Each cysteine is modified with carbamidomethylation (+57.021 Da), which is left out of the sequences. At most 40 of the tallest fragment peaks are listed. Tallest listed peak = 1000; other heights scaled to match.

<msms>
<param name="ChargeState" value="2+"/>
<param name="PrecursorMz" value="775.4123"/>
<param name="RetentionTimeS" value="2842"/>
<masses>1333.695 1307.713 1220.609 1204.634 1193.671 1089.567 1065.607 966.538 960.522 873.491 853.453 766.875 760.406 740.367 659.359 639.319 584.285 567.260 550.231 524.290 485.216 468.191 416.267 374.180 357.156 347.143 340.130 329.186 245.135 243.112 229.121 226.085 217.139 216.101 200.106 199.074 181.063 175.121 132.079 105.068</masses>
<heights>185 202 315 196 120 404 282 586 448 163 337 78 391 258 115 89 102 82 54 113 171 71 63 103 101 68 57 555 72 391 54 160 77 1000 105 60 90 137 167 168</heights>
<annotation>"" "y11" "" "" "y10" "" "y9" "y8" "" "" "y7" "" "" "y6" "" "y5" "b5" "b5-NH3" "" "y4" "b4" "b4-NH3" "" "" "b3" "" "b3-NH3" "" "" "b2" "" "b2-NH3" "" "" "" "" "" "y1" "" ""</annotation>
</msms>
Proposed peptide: NQNQVLLTDTTFR [0.99]
Precursor error: +13.2 ppm; Intensity explained: 40%; Bond coverage: 9 of 12; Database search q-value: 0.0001; Protein match: Pyruvate carboxylase (RAK27_16805, A0AAW9K6R5); Position in protein: 525-537; Measured neutral mass: 1548.810 Da
Probable second peptide in the scan: SQLMESITNEQLR, charge 2, m/z 774.90; its peaks: b2 216.101, b3 329.186, y3 416.267, y5 659.359, y6 760.406, y7 873.491, y8 960.522, y9 1089.567, y10 1220.609, y11 1333.695

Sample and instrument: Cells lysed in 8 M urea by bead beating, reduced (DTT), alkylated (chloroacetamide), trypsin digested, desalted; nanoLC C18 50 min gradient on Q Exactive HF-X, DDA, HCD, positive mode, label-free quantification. Experimental condition: material: bacterial cells; medium: meat simulation medium; time: exponential growth phase. Enzymatic digestion was performed using trypsin. Precursors were fragmented using HCD; instrument: Q Exactive HF-X.